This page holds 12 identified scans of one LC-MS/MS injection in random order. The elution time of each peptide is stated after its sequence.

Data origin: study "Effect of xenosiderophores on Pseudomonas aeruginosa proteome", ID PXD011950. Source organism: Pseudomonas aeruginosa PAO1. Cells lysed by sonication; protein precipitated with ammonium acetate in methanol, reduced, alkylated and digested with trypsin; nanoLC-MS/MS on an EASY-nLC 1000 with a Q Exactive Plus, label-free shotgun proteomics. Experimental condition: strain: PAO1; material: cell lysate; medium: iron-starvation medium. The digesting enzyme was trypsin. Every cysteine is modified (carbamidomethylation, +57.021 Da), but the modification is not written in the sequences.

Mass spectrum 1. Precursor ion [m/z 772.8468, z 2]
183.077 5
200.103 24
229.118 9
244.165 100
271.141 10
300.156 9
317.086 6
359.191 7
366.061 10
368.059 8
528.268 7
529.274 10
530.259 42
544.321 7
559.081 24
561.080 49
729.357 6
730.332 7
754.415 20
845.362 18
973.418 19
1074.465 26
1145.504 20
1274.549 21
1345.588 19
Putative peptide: AQAEATQDAEPERE (confidence 0.99)
Identified fragments:
183.077 5 b2-NH3
200.103 24 b2
229.118 9 ?
244.165 100 ?
271.141 10 b3
300.156 9 ?
317.086 6 ?
359.191 7 ?
366.061 10 ?
368.059 8 ?
528.268 7 ?
529.274 10 ?
530.259 42 y4
544.321 7 ?
559.081 24 ?
561.080 49 ?
729.357 6 ?
730.332 7 y6
754.415 20 ?
845.362 18 y7
973.418 19 y8
1074.465 26 y9
1145.504 20 y10
1274.549 21 y11
1345.588 19 y12
RT (min): 35.9

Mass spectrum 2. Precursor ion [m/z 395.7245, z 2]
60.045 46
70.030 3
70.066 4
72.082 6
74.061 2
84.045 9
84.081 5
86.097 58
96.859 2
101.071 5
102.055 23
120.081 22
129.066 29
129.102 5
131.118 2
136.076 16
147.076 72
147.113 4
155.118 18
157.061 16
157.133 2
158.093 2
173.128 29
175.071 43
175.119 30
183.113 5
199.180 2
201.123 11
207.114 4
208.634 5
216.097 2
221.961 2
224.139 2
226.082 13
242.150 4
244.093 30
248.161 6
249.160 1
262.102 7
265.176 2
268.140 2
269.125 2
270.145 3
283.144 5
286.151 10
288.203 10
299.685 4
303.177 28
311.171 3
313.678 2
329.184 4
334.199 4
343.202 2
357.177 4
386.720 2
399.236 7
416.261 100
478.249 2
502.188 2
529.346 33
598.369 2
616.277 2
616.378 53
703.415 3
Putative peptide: SSSIIQR (confidence 0.99)
Identified fragments:
60.045 46 a1
70.030 3 ?
70.066 4 ?
72.082 6 ?
74.061 2 ?
84.045 9 immonium Q-NH3
84.081 5 ?
86.097 58 immonium L/I
96.859 2 ?
101.071 5 immonium Q
102.055 23 ?
120.081 22 ?
129.066 29 ?
129.102 5 ?
131.118 2 ?
136.076 16 ?
147.076 72 a2
147.113 4 ?
155.118 18 ?
157.061 16 b2-H2O
157.133 2 ?
158.093 2 y1-NH3
173.128 29 SI-CO internal
175.071 43 b2
175.119 30 y1
183.113 5 SI-H2O internal
199.180 2 ?
201.123 11 SI internal
207.114 4 ?
208.634 5 ?
216.097 2 ?
221.961 2 ?
224.139 2 ?
226.082 13 ?
242.150 4 IQ internal
244.093 30 b3-H2O
248.161 6 ?
249.160 1 ?
262.102 7 b3
265.176 2 y4++
268.140 2 ?
269.125 2 ?
270.145 3 ?
283.144 5 ?
286.151 10 y2-NH3
288.203 10 ?
299.685 4 y5-H2O++
303.177 28 y2
311.171 3 ?
313.678 2 ?
329.184 4 ?
334.199 4 ?
343.202 2 y6-H2O++
357.177 4 b4-H2O
386.720 2 prec-H2O++
399.236 7 y3-NH3
416.261 100 y3
478.249 2 ?
502.188 2 ?
529.346 33 y4
598.369 2 y5-H2O
616.277 2 ?
616.378 53 y5
703.415 3 y6
RT (min): 34.0

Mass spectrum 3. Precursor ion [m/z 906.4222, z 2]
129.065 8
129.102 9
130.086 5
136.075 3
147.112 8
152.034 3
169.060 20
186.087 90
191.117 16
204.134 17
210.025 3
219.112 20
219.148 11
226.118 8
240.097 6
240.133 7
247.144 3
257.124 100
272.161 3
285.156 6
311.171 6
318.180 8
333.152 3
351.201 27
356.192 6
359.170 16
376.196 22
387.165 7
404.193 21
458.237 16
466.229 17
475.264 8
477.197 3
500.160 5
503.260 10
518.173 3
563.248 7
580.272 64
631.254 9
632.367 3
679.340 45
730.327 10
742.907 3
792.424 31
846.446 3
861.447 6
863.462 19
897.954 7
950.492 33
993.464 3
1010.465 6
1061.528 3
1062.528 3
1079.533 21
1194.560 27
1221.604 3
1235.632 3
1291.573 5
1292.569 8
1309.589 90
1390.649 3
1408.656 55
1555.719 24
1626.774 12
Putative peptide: GQAFVDDESALVNDFGK (confidence 0.99)
Identified fragments:
129.065 8 ?
129.102 9 y1-H2O
130.086 5 y1-NH3
136.075 3 ?
147.112 8 y1
152.034 3 ?
169.060 20 b2-NH3
186.087 90 b2
191.117 16 AF-CO internal
204.134 17 y2
210.025 3 ?
219.112 20 AF internal
219.148 11 FV-CO internal
226.118 8 ?
240.097 6 b3-NH3
240.133 7 ?
247.144 3 FV internal
257.124 100 b3
272.161 3 SAL internal
285.156 6 ?
311.171 6 ?
318.180 8 AFV internal
333.152 3 ?
351.201 27 y3
356.192 6 ?
359.170 16 ?
376.196 22 a4
387.165 7 b4-NH3
404.193 21 b4
458.237 16 ?
466.229 17 y4
475.264 8 a5
477.197 3 FVDD internal
500.160 5 ?
503.260 10 b5
518.173 3 ?
563.248 7 y5-NH3
580.272 64 y5
631.254 9 ?
632.367 3 ?
679.340 45 y6
730.327 10 ?
742.907 3 ?
792.424 31 y7
846.446 3 ?
861.447 6 ?
863.462 19 y8
897.954 7 ?
950.492 33 y9
993.464 3 ?
1010.465 6 ?
1061.528 3 y10-H2O
1062.528 3 y10-H2O M+1
1079.533 21 y10
1194.560 27 y11
1221.604 3 ?
1235.632 3 ?
1291.573 5 y12-H2O
1292.569 8 y12-NH3
1309.589 90 y12
1390.649 3 y13-H2O
1408.656 55 y13
1555.719 24 y14
1626.774 12 y15
RT (min): 114.2

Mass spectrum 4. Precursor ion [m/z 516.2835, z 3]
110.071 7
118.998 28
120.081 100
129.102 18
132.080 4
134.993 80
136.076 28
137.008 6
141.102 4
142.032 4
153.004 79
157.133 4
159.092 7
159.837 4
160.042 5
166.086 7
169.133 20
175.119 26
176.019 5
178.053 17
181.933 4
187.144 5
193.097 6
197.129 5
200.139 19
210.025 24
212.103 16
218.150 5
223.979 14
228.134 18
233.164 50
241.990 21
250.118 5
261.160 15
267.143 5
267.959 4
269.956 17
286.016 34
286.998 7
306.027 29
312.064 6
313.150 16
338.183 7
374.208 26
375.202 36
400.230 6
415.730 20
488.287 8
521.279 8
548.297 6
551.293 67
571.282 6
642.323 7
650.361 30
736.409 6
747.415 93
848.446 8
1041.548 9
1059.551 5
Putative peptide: FLNLPNTPVNVYR (confidence 0.99)
Identified fragments:
110.071 7 ?
118.998 28 ?
120.081 100 immonium F
129.102 18 ?
132.080 4 ?
134.993 80 ?
136.076 28 immonium Y
137.008 6 ?
141.102 4 ?
142.032 4 ?
153.004 79 ?
157.133 4 ?
159.092 7 ?
159.837 4 ?
160.042 5 ?
166.086 7 ?
169.133 20 PV-CO internal
175.119 26 y1
176.019 5 ?
178.053 17 ?
181.933 4 ?
187.144 5 ?
193.097 6 ?
197.129 5 PV internal
200.139 19 LN-CO internal
210.025 24 ?
212.103 16 PN internal
218.150 5 ?
223.979 14 ?
228.134 18 LN internal
233.164 50 a2
241.990 21 ?
250.118 5 ?
261.160 15 b2
267.143 5 ?
267.959 4 ?
269.956 17 ?
286.016 34 ?
286.998 7 ?
306.027 29 ?
312.064 6 ?
313.150 16 PNT internal
338.183 7 y2
374.208 26 y6++
375.202 36 b3
400.230 6 ?
415.730 20 y7-H2O++
488.287 8 b4
521.279 8 y9-H2O++
548.297 6 ?
551.293 67 y4
571.282 6 ?
642.323 7 ?
650.361 30 y5
736.409 6 ?
747.415 93 y6
848.446 8 ?
1041.548 9 y9-H2O
1059.551 5 y9
RT (min): 111.1

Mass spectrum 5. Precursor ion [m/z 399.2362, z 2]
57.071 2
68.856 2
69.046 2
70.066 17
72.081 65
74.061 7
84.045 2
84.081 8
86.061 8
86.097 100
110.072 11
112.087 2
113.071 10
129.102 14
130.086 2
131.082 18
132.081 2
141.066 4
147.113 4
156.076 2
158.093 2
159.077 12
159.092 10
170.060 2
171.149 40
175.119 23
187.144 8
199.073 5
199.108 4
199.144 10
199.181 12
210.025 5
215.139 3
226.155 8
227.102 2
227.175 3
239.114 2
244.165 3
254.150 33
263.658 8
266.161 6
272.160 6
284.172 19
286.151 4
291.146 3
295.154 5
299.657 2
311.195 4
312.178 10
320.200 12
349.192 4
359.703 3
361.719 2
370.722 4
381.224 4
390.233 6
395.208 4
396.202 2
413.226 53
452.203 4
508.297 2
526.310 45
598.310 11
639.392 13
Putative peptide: GTLLTHR (confidence 0.99)
Identified fragments:
57.071 2 ?
68.856 2 ?
69.046 2 ?
70.066 17 ?
72.081 65 ?
74.061 7 immonium T
84.045 2 ?
84.081 8 ?
86.061 8 ?
86.097 100 immonium L/I
110.072 11 immonium H
112.087 2 immonium R-NH3
113.071 10 ?
129.102 14 ?
130.086 2 ?
131.082 18 a2
132.081 2 ?
141.066 4 b2-H2O
147.113 4 ?
156.076 2 ?
158.093 2 y1-NH3
159.077 12 b2
159.092 10 ?
170.060 2 ?
171.149 40 ?
175.119 23 y1
187.144 8 TL-CO internal
199.073 5 ?
199.108 4 ?
199.144 10 ?
199.181 12 LL-CO internal
210.025 5 ?
215.139 3 TL internal
226.155 8 ?
227.102 2 ?
227.175 3 LL internal
239.114 2 TH internal
244.165 3 a3
254.150 33 b3-H2O
263.658 8 y4++
266.161 6 ?
272.160 6 b3
284.172 19 ?
286.151 4 ?
291.146 3 ?
295.154 5 y2-NH3
299.657 2 ?
311.195 4 y5-H2O++
312.178 10 y2
320.200 12 y5++
349.192 4 ?
359.703 3 ?
361.719 2 y6-H2O++
370.722 4 y6++
381.224 4 ?
390.233 6 prec-H2O++
395.208 4 ?
396.202 2 y3-NH3
413.226 53 y3
452.203 4 ?
508.297 2 y4-H2O
526.310 45 y4
598.310 11 ?
639.392 13 y5
RT (min): 34.2

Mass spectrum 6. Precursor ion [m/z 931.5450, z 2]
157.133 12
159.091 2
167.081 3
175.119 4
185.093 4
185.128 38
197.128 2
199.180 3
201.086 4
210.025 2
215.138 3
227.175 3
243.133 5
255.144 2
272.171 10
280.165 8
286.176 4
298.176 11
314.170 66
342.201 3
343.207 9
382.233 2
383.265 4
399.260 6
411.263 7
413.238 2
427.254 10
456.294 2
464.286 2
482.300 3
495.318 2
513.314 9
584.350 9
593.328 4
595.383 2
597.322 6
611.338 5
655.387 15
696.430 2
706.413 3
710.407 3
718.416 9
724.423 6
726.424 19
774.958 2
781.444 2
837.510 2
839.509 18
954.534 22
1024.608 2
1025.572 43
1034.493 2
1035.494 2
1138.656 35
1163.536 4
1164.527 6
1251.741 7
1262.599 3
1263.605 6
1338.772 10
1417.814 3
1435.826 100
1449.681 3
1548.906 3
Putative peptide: LAELPSLLADLAAAGLAPR (confidence 0.99)
Identified fragments:
157.133 12 a2
159.091 2 ?
167.081 3 PS-H2O internal
175.119 4 y1
185.093 4 PS internal
185.128 38 b2
197.128 2 ?
199.180 3 LL-CO internal
201.086 4 AE internal
210.025 2 ?
215.138 3 EL-CO internal
227.175 3 LL internal
243.133 5 EL internal
255.144 2 y2-NH3
272.171 10 y2
280.165 8 LPS-H2O internal
286.176 4 a3
298.176 11 LPS internal
314.170 66 b3
342.201 3 ?
343.207 9 y3
382.233 2 ?
383.265 4 ?
399.260 6 a4
411.263 7 ?
413.238 2 LLAD internal
427.254 10 b4
456.294 2 y4
464.286 2 ?
482.300 3 PSLLA internal
495.318 2 ?
513.314 9 y5
584.350 9 y6
593.328 4 b6-H2O
595.383 2 ?
597.322 6 PSLLAD internal
611.338 5 b6
655.387 15 y7
696.430 2 a7
706.413 3 b7-H2O
710.407 3 ?
718.416 9 y15++
724.423 6 b7
726.424 19 y8
774.958 2 y16++
781.444 2 ?
837.510 2 b8
839.509 18 y9
954.534 22 y10
1024.608 2 ?
1025.572 43 y11
1034.493 2 ?
1035.494 2 ?
1138.656 35 y12
1163.536 4 ?
1164.527 6 ?
1251.741 7 y13
1262.599 3 ?
1263.605 6 ?
1338.772 10 y14
1417.814 3 y15-H2O
1435.826 100 y15
1449.681 3 ?
1548.906 3 y16
RT (min): 131.3

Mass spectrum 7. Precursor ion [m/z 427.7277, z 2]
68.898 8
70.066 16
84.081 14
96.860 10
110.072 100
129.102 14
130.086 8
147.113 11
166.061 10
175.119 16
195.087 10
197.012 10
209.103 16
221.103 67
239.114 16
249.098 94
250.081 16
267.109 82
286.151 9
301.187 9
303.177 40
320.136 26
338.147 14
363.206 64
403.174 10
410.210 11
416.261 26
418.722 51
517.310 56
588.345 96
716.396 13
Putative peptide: EHATIAGR (confidence 0.99)
Identified fragments:
68.898 8 ?
70.066 16 ?
84.081 14 ?
96.860 10 ?
110.072 100 immonium H
129.102 14 ?
130.086 8 ?
147.113 11 ?
166.061 10 ?
175.119 16 y1
195.087 10 ?
197.012 10 ?
209.103 16 HA internal
221.103 67 ?
239.114 16 a2
249.098 94 b2-H2O
250.081 16 ?
267.109 82 b2
286.151 9 y3-NH3
301.187 9 ?
303.177 40 y3
320.136 26 b3-H2O
338.147 14 b3
363.206 64 y7++
403.174 10 ?
410.210 11 ?
416.261 26 y4
418.722 51 prec-H2O++
517.310 56 y5
588.345 96 y6
716.396 13 ?
RT (min): 20.6

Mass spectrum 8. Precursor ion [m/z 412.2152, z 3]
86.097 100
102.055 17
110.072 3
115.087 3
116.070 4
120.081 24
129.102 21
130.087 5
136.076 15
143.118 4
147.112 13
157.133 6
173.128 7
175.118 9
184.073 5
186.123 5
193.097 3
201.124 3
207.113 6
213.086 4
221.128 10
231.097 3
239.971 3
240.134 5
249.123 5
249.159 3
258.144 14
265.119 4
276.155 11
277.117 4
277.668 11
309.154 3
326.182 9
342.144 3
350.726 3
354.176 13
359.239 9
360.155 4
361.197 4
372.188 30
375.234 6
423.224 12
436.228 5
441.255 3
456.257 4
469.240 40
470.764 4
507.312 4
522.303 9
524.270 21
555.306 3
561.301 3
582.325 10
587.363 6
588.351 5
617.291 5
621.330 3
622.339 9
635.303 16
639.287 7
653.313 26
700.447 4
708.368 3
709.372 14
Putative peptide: GKADPLETFEK (confidence 0.99)
Identified fragments:
86.097 100 immonium L/I
102.055 17 immonium E
110.072 3 ?
115.087 3 ?
116.070 4 ?
120.081 24 b3-H2O++
129.102 21 y1-H2O
130.087 5 y1-NH3
136.076 15 ?
143.118 4 ?
147.112 13 y1
157.133 6 ?
173.128 7 ?
175.118 9 ?
184.073 5 ?
186.123 5 b2
193.097 3 ?
201.124 3 ?
207.113 6 ?
213.086 4 DP internal
221.128 10 TF-CO internal
231.097 3 ET internal
239.971 3 ?
240.134 5 b3-NH3
249.123 5 TF internal
249.159 3 ?
258.144 14 y2-H2O
265.119 4 ?
276.155 11 y2
277.117 4 FE internal
277.668 11 ?
309.154 3 ?
326.182 9 ?
342.144 3 ?
350.726 3 ?
354.176 13 b4-H2O
359.239 9 ?
360.155 4 ?
361.197 4 ?
372.188 30 b4
375.234 6 ?
423.224 12 y3
436.228 5 ?
441.255 3 ?
456.257 4 ?
469.240 40 b5
470.764 4 ?
507.312 4 ?
522.303 9 ?
524.270 21 y4
555.306 3 ?
561.301 3 ?
582.325 10 b6
587.363 6 ?
588.351 5 ?
617.291 5 ?
621.330 3 ?
622.339 9 ?
635.303 16 y5-H2O
639.287 7 ?
653.313 26 y5
700.447 4 ?
708.368 3 ?
709.372 14 ?
RT (min): 74.5

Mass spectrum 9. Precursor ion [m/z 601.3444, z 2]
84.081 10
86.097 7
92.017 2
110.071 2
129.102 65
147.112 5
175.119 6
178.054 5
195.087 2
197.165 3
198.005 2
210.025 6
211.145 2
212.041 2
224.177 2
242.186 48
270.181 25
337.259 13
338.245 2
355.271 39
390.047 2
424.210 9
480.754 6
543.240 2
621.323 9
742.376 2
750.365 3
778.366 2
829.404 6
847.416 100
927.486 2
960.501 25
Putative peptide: LKIPESTQTGK (confidence 0.99)
Identified fragments:
84.081 10 immonium K-NH3
86.097 7 immonium L/I
92.017 2 ?
110.071 2 ?
129.102 65 y1-H2O
147.112 5 y1
175.119 6 ?
178.054 5 ?
195.087 2 ?
197.165 3 ?
198.005 2 ?
210.025 6 ?
211.145 2 IP internal
212.041 2 ?
224.177 2 b2-H2O
242.186 48 b2
270.181 25 ?
337.259 13 b3-H2O
338.245 2 b3-NH3
355.271 39 b3
390.047 2 ?
424.210 9 y8++
480.754 6 y9++
543.240 2 PESTQ internal
621.323 9 y6
742.376 2 ?
750.365 3 y7
778.366 2 ?
829.404 6 y8-H2O
847.416 100 y8
927.486 2 ?
960.501 25 y9
RT (min): 50.0

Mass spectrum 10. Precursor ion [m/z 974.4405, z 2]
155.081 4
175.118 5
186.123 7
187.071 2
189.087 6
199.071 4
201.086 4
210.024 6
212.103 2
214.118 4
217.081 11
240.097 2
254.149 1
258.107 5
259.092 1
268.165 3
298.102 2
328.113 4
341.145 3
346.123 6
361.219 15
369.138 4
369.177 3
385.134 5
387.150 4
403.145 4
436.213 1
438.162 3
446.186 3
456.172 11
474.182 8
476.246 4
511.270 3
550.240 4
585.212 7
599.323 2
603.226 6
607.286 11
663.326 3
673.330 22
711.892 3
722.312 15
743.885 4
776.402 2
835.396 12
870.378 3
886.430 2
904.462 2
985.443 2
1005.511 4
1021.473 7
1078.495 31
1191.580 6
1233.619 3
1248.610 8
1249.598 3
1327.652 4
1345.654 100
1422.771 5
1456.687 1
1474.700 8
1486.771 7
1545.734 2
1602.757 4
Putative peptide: SEEGAEPGLGWIDMDSVR (confidence 0.99)
Identified fragments:
155.081 4 PG internal
175.118 5 y1
186.123 7 ?
187.071 2 EG internal
189.087 6 a2
199.071 4 b2-H2O
201.086 4 AE internal
210.024 6 ?
212.103 2 ?
214.118 4 ?
217.081 11 b2
240.097 2 EGA-H2O internal
254.149 1 ?
258.107 5 EGA internal
259.092 1 EE internal
268.165 3 PGL internal
298.102 2 ?
328.113 4 b3-H2O
341.145 3 ?
346.123 6 b3
361.219 15 y3
369.138 4 ?
369.177 3 ?
385.134 5 b4-H2O
387.150 4 EEGA internal
403.145 4 b4
436.213 1 ?
438.162 3 ?
446.186 3 a5
456.172 11 b5-H2O
474.182 8 b5
476.246 4 y4
511.270 3 ?
550.240 4 ?
585.212 7 b6-H2O
599.323 2 ?
603.226 6 b6
607.286 11 y5
663.326 3 ?
673.330 22 y12++
711.892 3 ?
722.312 15 y6
743.885 4 ?
776.402 2 ?
835.396 12 y7
870.378 3 b9
886.430 2 ?
904.462 2 ?
985.443 2 ?
1005.511 4 ?
1021.473 7 y8
1078.495 31 y9
1191.580 6 y10
1233.619 3 ?
1248.610 8 y11
1249.598 3 ?
1327.652 4 y12-H2O
1345.654 100 y12
1422.771 5 ?
1456.687 1 y13-H2O
1474.700 8 y13
1486.771 7 ?
1545.734 2 y14
1602.757 4 y15
RT (min): 117.3

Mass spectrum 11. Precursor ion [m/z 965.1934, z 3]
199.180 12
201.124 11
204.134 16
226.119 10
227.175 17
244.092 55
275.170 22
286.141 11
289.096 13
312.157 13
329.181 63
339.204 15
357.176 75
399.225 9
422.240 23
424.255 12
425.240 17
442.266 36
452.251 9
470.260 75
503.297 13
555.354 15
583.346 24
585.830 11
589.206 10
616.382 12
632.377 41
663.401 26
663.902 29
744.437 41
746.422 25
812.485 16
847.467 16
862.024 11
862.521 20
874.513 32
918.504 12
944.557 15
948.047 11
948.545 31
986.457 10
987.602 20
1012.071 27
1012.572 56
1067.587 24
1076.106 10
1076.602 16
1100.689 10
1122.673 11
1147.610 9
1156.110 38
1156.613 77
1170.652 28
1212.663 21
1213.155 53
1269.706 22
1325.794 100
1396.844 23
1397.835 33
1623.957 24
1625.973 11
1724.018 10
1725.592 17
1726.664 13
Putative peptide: AGDILLCQGAGDVGGLAPQLIKNPLFAGK (confidence 0.99)
Identified fragments:
199.180 12 IL-CO internal
201.124 11 ?
204.134 16 y2
226.119 10 PQ internal
227.175 17 IL internal
244.092 55 b3
275.170 22 y3
286.141 11 GDI internal
289.096 13 CQ internal
312.157 13 ?
329.181 63 a4
339.204 15 PQL internal
357.176 75 b4
399.225 9 GDIL internal
422.240 23 y4
424.255 12 ?
425.240 17 ?
442.266 36 a5
452.251 9 b5-H2O
470.260 75 b5
503.297 13 ?
555.354 15 a6
583.346 24 b6
585.830 11 ?
589.206 10 ?
616.382 12 ?
632.377 41 y6
663.401 26 y12++
663.902 29 y12++ M+1
744.437 41 ?
746.422 25 y7
812.485 16 y16++
847.467 16 ?
862.024 11 y17++
862.521 20 y17++ M+1
874.513 32 y8
918.504 12 ?
944.557 15 ?
948.047 11 y19++
948.545 31 ?
986.457 10 ?
987.602 20 y9
1012.071 27 y21++
1012.572 56 y21++ M+1
1067.587 24 y22-NH3++
1076.106 10 y22++
1076.602 16 y22++ M+1
1100.689 10 y10
1122.673 11 ?
1147.610 9 y23-NH3++
1156.110 38 y23++
1156.613 77 y23++ M+1
1170.652 28 ?
1212.663 21 y24++
1213.155 53 y24++ M+1
1269.706 22 ?
1325.794 100 y12
1396.844 23 y13
1397.835 33 y13 M+1
1623.957 24 y16
1625.973 11 ?
1724.018 10 ?
1725.592 17 ?
1726.664 13 ?
RT (min): 122.4

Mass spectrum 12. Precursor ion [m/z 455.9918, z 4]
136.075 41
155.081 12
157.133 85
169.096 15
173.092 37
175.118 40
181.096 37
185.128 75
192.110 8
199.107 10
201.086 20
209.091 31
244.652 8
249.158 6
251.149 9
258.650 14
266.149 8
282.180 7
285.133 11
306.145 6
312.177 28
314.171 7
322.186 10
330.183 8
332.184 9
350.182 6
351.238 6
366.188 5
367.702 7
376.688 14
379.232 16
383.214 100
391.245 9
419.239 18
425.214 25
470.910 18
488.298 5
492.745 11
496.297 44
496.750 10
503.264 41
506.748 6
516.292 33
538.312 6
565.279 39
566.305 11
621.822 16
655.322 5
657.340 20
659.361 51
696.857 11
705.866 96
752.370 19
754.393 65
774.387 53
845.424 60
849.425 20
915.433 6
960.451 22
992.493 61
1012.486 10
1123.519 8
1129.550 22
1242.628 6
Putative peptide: LAEPPALHFADYLAHR (confidence 0.99)
Identified fragments:
136.075 41 immonium Y
155.081 12 ?
157.133 85 a2
169.096 15 PA internal
173.092 37 AE-CO internal
175.118 40 y1
181.096 37 ?
185.128 75 b2
192.110 8 y3++
199.107 10 ?
201.086 20 AE internal
209.091 31 ?
244.652 8 ?
249.158 6 ?
251.149 9 LH internal
258.650 14 ?
266.149 8 PPA internal
282.180 7 PAL internal
285.133 11 HF internal
306.145 6 ?
312.177 28 y2
314.171 7 b3
322.186 10 ALH internal
330.183 8 y5++
332.184 9 ?
350.182 6 ?
351.238 6 ?
366.188 5 y3-NH3
367.702 7 ?
376.688 14 ?
379.232 16 PPAL internal
383.214 100 y3
391.245 9 ?
419.239 18 PALH internal
425.214 25 ?
470.910 18 y12+++
488.298 5 ?
492.745 11 ?
496.297 44 y4
496.750 10 y8++
503.264 41 y13+++
506.748 6 ?
516.292 33 PPALH internal
538.312 6 ?
565.279 39 y9++
566.305 11 PALHF internal
621.822 16 y10++
655.322 5 ?
657.340 20 y11++
659.361 51 y5
696.857 11 y12-H2O++
705.866 96 y12++
752.370 19 ?
754.393 65 y13++
774.387 53 y6
845.424 60 y7
849.425 20 ?
915.433 6 ?
960.451 22 ?
992.493 61 y8
1012.486 10 ?
1123.519 8 ?
1129.550 22 y9
1242.628 6 y10
RT (min): 130.3